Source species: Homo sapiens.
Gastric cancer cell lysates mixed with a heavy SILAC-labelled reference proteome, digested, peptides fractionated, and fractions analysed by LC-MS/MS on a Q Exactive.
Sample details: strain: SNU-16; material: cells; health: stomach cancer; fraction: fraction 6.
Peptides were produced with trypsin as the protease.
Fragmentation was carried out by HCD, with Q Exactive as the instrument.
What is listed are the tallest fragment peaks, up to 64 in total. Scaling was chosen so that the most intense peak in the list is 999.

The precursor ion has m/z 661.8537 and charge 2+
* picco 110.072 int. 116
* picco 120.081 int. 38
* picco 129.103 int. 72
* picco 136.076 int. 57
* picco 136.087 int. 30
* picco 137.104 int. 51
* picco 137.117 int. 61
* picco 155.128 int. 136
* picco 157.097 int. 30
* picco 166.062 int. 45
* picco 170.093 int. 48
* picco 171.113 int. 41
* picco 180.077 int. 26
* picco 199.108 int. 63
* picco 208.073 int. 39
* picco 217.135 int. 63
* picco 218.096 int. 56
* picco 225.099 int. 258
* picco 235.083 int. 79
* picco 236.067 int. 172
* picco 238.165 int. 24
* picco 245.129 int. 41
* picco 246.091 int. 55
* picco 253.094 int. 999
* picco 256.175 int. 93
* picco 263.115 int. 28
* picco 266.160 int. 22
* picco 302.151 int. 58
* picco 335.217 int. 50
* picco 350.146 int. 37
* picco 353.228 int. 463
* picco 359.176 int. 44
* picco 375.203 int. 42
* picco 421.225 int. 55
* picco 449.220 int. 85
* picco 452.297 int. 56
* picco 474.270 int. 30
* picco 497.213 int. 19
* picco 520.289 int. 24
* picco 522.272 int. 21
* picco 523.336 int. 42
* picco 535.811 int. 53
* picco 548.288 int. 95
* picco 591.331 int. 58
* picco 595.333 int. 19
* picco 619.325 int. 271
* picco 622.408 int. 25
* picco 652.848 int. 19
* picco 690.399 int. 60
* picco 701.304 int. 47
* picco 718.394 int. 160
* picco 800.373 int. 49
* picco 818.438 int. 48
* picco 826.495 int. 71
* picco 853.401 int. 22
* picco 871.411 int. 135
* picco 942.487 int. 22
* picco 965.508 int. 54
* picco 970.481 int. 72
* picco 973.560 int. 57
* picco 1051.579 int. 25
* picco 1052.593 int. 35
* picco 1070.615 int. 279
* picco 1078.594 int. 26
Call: DHPFGFVAVPTK(+8)
Probability correct: 0.99
Other contenders: n/a
Molecular formula: C57[13C]6H91N13[15N]2O16
Theoretical neutral mass: 1321.6910 Da
Precursor error: +1.4 ppm
Intensity explained: 75%
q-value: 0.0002
From protein: SUMO-conjugating enzyme UBC9 (UBE2I, P63279)
Species: Homo sapiens
Precursor neutral mass: 1321.693 Da
What each peak is: Imm-H (110.072), Imm-F (120.081), y(1)-H2O (137.117), y(1) (155.128), int VA (171.113), int PT (199.108), int PF-CO (217.135), a(2) (225.099), b(2)-H2O (235.083), y(2)-H2O (238.165), int PF (245.129), b(2) (253.094), y(2) (256.175), int PFG (302.151), y(3)-H2O (335.217), b(3) (350.146), y(3) (353.228), int GFVA (375.203), int PFGF (449.220), y(4) (452.297), b(4) (497.213), y(5) (523.336), y(10)++ (535.811), int PFGFV (548.288), y(11)-H2O++ (595.333), int PFGFVA (619.325), y(6) (622.408), precursor-H2O++ (652.848), b(6) (701.304), b(7) (800.373), y(8) (826.495), b(8)-H2O (853.401), b(8) (871.411), a(9) (942.487), b(9) (970.481), y(9) (973.560), y(10) (1070.615)